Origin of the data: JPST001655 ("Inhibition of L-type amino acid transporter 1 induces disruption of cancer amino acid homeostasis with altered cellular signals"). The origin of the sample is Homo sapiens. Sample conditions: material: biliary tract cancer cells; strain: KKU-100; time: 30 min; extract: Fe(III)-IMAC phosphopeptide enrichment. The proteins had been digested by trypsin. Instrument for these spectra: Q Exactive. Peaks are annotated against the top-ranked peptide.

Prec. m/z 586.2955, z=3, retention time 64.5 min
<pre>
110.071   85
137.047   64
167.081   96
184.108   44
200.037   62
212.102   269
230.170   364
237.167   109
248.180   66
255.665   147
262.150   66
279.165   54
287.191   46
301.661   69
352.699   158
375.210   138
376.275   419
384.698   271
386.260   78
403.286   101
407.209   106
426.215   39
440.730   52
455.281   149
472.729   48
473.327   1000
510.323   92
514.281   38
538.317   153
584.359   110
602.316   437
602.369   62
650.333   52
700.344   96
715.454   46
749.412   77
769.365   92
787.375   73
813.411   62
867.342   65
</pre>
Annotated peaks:
y1 376.28
y2 473.33
y2^2+ 237.17
y3 602.37
y4 715.45
b1 287.19
b2 386.26
y3-H2O 584.36
b3-H3PO4 455.28
b4-H3PO4 602.32
b6-H3PO4 813.41
int PN-CO 184.11
int PN 212.10
intact tag 230.17
Candidates:
#1 [TMT6plex]-GVS[Phospho]M[Oxidation]PNMLEPK[TMT6plex] (0.99)
Formula: C67[13C]8H128N15[15N]2O24PS2; Bond coverage: 6 of 10; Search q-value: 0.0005; Protein match: Actin-binding LIM protein 1 (ABLIM1, O14639); Order taken from the database: S3-M7